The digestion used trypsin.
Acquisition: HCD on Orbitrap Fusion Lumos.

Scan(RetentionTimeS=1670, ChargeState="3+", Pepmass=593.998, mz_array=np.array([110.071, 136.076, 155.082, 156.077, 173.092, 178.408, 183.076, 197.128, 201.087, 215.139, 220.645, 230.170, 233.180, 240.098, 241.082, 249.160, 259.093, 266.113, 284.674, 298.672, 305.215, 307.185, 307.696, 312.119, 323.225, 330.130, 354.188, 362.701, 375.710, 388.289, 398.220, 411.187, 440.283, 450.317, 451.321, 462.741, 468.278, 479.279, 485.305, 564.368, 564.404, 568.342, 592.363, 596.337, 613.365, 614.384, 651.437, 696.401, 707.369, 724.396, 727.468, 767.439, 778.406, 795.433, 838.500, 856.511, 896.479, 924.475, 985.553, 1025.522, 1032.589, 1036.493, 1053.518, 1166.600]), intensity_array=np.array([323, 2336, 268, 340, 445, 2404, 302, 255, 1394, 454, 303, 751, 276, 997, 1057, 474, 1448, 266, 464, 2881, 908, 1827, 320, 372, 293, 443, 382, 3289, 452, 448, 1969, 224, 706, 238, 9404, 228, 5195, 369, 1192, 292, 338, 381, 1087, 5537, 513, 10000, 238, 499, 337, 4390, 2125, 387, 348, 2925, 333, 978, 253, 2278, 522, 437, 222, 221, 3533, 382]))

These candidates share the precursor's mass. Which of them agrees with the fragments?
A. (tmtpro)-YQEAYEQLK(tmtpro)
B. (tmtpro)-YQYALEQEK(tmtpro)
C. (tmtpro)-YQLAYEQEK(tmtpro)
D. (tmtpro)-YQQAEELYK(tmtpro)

Answer: D, (tmtpro)-YQQAEELYK(tmtpro).

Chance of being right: 99%
Explained peaks: 451.321 (y1); 614.384 (y2); 307.696 (y2²⁺); 727.468 (y3); 856.511 (y4); 985.553 (y5); 468.278 (b1); 596.337 (b2); 724.396 (b3); 795.433 (b4); 924.475 (b5); 1053.518 (b6); 1166.600 (b7); 838.500 (y4-H2O); 707.369 (b3-NH3); 778.406 (b4-NH3); 1036.493 (b6-NH3); 440.283 (a1); 568.342 (a2); 696.401 (a3); 767.439 (a4); 896.479 (a5); 1025.522 (a6); 173.092 (int(AE-CO)); 183.076 (int(AE-H2O)); 201.087 (int(AE)); 241.082 (int(EE-H2O)); 259.093 (int(EE)); 312.119 (int(AEE-H2O)); 330.130 (int(AEE)); 136.076 (immonium Y); 305.215 (tag ion)